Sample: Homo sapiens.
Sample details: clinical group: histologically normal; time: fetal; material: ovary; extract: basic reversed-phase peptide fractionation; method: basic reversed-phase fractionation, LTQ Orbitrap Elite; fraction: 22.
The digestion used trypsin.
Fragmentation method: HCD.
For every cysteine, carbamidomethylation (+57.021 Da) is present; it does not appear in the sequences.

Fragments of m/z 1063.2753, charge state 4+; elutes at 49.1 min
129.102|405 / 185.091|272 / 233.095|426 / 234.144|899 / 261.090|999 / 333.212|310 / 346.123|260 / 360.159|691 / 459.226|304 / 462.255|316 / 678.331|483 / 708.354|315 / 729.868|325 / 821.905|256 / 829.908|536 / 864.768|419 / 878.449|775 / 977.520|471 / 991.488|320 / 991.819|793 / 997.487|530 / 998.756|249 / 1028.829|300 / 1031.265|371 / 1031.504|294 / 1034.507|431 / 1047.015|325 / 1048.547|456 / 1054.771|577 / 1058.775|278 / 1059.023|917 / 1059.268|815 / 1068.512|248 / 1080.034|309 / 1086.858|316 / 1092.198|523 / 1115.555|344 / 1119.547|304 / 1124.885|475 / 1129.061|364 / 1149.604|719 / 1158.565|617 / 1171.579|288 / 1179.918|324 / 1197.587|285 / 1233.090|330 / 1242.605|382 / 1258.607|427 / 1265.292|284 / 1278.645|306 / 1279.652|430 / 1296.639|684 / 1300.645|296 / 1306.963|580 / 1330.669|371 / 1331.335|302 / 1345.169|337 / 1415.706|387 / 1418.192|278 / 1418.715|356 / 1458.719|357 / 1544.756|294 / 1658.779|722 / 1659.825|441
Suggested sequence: EMVVQVEREKTEAEPTHVNEEKLEHETAVTVSEEVSK
Conf.: high
PTMs: none
Theoretical neutral mass: 4249.0696 Da
Matched intensity: 71%
Bonds covered: 21 of 36
Taxon: Homo sapiens
Observed mass: 4249.072 Da
Residues whose order the peaks leave open: E1-M2, Q5-E12, A13-E14, P15-T16, N19-E21, K22-L23, S32-E33, S36-K37
Interpreted peaks:
mz,ion
234.14,y2
333.21,y3
462.26,y4
678.33,y6
878.45,y8
977.52,y9
1048.55,y10
1149.60,y11
1278.65,y12
1415.71,y13
708.35,y13++
1544.76,y14
1129.06,y20++
1197.59,y21++
1296.64,y23++
864.77,y23+++
1330.67,y35+++
261.09,b2
360.16,b3
459.23,b4
1458.72,b12
729.87,b12++
1658.78,b14
829.91,b14++
997.49,b17++
1047.02,b18++
1233.09,b21++
1418.19,b24++
991.49,b25+++
1034.51,b26+++
1124.89,b29+++
1158.57,b30+++
129.10,y1-H2O
1345.17,b23-NH3++
233.10,a2
1058.78,prec-H2O++++
1059.02,prec-NH3++++
346.12,SEE internal
991.82,b25+++ isotope
1059.27,prec-NH3++++ isotope
1279.65,y12 isotope